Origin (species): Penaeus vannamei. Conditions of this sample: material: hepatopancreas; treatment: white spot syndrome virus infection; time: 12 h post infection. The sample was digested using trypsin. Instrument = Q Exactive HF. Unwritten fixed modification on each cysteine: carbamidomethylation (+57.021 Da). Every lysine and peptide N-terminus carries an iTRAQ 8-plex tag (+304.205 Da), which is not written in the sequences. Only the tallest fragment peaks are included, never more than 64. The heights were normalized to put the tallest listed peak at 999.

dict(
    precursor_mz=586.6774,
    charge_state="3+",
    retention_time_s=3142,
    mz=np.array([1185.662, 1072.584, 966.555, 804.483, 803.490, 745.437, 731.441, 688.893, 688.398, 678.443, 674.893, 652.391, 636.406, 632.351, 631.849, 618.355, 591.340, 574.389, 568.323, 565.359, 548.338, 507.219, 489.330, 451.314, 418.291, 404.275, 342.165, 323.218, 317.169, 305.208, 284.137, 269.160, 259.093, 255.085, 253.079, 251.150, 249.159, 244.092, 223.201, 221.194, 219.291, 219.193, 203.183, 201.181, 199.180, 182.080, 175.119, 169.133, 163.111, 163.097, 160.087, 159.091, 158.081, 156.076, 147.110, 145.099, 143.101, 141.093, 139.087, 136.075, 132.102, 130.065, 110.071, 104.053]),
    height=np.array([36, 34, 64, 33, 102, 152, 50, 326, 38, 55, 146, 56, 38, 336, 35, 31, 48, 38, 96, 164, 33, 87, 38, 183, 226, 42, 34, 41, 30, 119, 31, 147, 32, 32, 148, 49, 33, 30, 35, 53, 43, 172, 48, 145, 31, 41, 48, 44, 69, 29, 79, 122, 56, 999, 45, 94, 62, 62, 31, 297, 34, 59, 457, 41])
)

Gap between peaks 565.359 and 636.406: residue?
Peak-to-peak difference 71.047; matches alanine (A), residue mass 71.037.

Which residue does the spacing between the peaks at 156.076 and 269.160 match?
Here the gap is 113.084, a match for leucine or isoleucine (L/I) with its residue mass of 113.084.

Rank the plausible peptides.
{"LFALDRDQLIIH": "confident"}

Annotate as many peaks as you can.
mz,ion
110.071,H immonium
156.076,y_1+
244.092,int. DQ
251.150,y_2-H2O+
269.160,y_2+
418.291,b_1+
565.359,b_2+
568.323,b_7++
632.351,b_8++
636.406,b_3+
688.893,b_9++
745.437,b_10++

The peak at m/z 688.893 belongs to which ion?
The ion b_9++ gives the peak at m/z 688.893; it corresponds to the first 9 residues (LFALDRDQL), charge 2+.

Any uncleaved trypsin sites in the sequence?
1, after R6.

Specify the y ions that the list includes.
y1 and y2.

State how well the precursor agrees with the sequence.
Error -2.2 ppm vs. calculated m/z 586.6787.